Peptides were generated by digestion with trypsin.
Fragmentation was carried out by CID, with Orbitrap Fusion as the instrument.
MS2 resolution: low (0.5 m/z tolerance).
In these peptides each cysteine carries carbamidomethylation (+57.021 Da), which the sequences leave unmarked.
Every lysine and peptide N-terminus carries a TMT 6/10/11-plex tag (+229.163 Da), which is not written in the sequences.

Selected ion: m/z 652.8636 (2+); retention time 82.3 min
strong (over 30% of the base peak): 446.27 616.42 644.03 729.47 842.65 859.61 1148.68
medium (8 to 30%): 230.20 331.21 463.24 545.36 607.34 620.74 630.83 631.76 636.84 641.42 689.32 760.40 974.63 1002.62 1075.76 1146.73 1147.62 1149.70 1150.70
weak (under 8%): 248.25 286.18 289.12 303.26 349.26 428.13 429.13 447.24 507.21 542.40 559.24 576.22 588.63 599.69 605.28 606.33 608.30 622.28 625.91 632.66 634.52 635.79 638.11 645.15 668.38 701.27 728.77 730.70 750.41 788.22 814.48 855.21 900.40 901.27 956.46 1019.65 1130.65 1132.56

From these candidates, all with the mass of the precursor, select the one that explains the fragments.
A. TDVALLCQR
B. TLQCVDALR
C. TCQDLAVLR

TDVALLCQR, labeled A. Count the b and y ions that match: 16 for A, 3 for B and 5 for C.

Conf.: 0.99
Fragment ions: y2-NH3 at 286.18, b1 at 331.21, b2 at 446.27, b2 M+1 at 447.24, y3 at 463.24, b3 at 545.36, y4-NH3 at 559.24, b4 at 616.42, precursor-H2O 2+ at 644.03, y5 at 689.32, b5 at 729.47, y6 at 760.40, b6 at 842.65, y7 at 859.61, y8-H2O at 956.46, y8 at 974.63, b7 at 1002.62, b8 at 1130.65